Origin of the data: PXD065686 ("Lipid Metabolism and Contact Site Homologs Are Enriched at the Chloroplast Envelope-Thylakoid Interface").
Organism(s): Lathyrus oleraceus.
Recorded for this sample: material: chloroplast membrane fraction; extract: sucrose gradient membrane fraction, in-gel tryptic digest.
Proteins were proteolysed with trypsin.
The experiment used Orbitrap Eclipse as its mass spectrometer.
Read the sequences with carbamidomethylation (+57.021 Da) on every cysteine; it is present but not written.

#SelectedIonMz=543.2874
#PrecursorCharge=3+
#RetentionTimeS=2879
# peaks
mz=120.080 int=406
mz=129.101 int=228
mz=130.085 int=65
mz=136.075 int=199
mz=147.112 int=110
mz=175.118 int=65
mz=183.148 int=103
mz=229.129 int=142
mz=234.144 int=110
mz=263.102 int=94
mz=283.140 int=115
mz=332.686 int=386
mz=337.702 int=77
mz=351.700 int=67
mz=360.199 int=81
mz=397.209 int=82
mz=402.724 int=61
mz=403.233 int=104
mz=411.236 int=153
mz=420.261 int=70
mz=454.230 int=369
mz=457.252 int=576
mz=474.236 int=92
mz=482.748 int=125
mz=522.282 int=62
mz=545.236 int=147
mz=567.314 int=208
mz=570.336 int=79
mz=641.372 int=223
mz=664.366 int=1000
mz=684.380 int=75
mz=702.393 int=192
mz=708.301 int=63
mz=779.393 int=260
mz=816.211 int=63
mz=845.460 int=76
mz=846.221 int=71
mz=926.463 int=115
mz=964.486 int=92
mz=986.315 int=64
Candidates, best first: {"KKYPGGAFDPLGYSK": "secure, 99%"}
Modifications: none; Elemental formula: C77H114N18O21; Theoretical neutral mass: 1626.8406 Da; Precursor mass error: -0.1 ppm; Intensity explained: 71%; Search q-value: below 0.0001; Observed mass: 1626.840 Da; Stretches of unproven order: P4-A7
Assigned peaks: immonium F 120.080; b2^2 129.101; y1-17 130.085; immonium Y 136.075; y1 147.112; y2 234.144; int. FD 263.102; int. PGGA 283.140; y6^2 332.686; b7^2 351.700; y3 397.209; b3-17 403.233; b3 420.261; y4 454.230; b9-17^2 474.236; b9^2 482.748; int. PGGAFD 545.236; y5 567.314; y6 664.366; b7-18 684.380; b7 702.393; y7 779.393; y8 926.463; b9 964.486